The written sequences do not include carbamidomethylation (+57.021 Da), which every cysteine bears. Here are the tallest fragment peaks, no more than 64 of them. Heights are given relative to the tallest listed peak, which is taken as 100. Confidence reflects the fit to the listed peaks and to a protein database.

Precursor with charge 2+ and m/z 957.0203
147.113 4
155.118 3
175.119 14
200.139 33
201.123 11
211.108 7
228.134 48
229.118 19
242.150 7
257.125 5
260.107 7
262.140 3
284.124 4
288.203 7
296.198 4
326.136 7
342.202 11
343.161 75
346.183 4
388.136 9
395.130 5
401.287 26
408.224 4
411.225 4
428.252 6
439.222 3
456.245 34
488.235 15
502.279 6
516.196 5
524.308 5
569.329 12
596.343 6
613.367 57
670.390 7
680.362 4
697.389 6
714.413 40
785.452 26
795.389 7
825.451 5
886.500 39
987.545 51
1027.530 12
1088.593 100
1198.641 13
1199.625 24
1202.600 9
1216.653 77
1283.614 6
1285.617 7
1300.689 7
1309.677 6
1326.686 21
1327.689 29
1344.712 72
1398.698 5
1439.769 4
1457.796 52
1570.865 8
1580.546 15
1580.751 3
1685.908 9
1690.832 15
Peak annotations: y1 +R (175.119) | y2 +I (288.203) | y3 +I (401.287) | y5 +PD (613.367) | y6 +T (714.413) | y7 +A (785.452) | y8 +T (886.500) | y9 +T (987.545) | y10 +T (1088.593) | y11 +Q (1216.653) | y12 +Q (1344.712) | y13 +L (1457.796) | y15 +DL (1685.908) | b2 +NI (228.134) | b3 +D (343.161) | b4 +L (456.245) | b5 +L (569.329) | b6 +Q (697.389) | b7 +Q (825.451) | b11 (1199.625) | y5-NH3 (596.343) | y11-H2O (1198.641) | y12-NH3 (1327.689) | b2-NH3 (211.108) | b3-NH3 (326.136) | b4-NH3 (439.222) | b6-NH3 (680.362) | a2 (200.139) | a4 (428.252) | int ID-CO (201.123) | int ID (229.118) | int LQ (242.150) | int QQ (257.125) | int IDL (342.202)
Peptide candidates:
- NIDLLQQTTTATPDIIR	firm, 99%
Mods: none | Calculated mass: 1912.0266 Da | Precursor mass error: -0.3 ppm | Backbone bonds with an ion: 14 of 16 | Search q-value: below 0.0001 | Source protein: Hepatopoietin-A (A0A3Q0KP79) | Precursor neutral mass: 1912.026 Da | Residues the ladder does not order: N1-I2, P13-D14

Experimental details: The specimen is from Schistosoma mansoni. Recorded for this sample: material: esophageal fragment; time: adult, 45 days after mouse infection. The proteins had been digested by trypsin.